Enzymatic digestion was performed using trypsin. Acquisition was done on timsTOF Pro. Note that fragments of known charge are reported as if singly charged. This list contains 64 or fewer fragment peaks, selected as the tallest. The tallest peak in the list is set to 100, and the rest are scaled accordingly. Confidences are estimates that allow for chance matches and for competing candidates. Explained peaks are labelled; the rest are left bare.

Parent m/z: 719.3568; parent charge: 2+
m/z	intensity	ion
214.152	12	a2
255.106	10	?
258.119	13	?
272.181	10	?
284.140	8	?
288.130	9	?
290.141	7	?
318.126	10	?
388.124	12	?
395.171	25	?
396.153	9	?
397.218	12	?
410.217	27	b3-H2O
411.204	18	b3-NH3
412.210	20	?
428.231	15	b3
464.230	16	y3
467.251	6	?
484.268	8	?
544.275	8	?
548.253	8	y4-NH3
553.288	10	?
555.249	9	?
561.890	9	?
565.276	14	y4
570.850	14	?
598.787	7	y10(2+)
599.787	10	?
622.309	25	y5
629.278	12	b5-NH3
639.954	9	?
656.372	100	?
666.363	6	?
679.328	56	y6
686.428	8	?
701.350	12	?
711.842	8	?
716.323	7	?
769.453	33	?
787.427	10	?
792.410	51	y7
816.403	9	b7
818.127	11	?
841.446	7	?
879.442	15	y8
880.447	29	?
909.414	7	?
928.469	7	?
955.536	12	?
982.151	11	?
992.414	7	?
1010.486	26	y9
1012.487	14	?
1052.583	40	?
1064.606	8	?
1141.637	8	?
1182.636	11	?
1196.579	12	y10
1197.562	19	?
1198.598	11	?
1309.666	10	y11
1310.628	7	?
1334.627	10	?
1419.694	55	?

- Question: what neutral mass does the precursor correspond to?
  That works out to 1436.699 Da: (m/z − 1.00728) × 2.

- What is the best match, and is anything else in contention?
  QLWMSLGGTWMK
Confidence: very strong

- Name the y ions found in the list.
  y3, y4, y5, y6, y7, y8, y9, y10 and y11.

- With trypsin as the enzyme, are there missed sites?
  No site was missed.

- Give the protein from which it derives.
  Epidermal growth factor receptor kinase substrate 8 (EPS8, Q12929), residues 404 to 415.